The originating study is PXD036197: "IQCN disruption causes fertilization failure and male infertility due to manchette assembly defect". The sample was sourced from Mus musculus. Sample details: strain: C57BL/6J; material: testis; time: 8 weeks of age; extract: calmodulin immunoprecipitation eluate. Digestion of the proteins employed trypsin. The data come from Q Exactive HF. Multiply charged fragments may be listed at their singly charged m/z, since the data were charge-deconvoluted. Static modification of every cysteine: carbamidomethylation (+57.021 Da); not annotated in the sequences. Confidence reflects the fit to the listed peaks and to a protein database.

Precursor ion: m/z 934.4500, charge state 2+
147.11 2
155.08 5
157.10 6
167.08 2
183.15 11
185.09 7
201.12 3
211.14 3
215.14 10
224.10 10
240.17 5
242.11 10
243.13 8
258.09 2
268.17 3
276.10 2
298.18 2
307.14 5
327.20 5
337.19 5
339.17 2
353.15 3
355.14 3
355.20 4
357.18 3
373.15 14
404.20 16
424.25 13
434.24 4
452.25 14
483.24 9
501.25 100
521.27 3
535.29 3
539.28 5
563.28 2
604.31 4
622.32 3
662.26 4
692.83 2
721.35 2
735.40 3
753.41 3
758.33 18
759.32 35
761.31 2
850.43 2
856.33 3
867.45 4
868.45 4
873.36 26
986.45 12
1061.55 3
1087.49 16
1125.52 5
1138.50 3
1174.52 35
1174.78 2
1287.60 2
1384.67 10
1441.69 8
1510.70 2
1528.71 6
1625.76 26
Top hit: LEPSGPISTIN(+0.98)PCPPCK
Confidence in the match: medium, 80%
Fragment assignments: 147.11: y1, 155.08: internal GP, 157.10: internal PS-CO, 167.08: internal PS-H2O, 183.15: internal PI-CO, 185.09: internal PS, 201.12: internal IS, 211.14: internal PI, 215.14: a2, 224.10: internal PSG-H2O, 242.11: internal PSG, 243.13: b2, 258.09: internal PC, 268.17: internal GPI, 298.18: internal PIS, 307.14: y2, 339.17: internal PSGP, 355.14: internal PCP, 355.20: internal SGPI, 404.20: y3, 452.25: internal PSGPI, 483.24: y4-H2O, 501.25: y4, 539.28: internal PSGPIS, 563.28: b6-H2O, 692.83: y12++, 721.35: y13++, 758.33: y6, 856.33: y7-NH3, 873.36: y7, 986.45: y8, 1087.49: y9, 1174.52: y10, 1287.60: y11, 1384.67: y12, 1441.69: y13, 1510.70: y14-H2O, 1528.71: y14, 1625.76: y15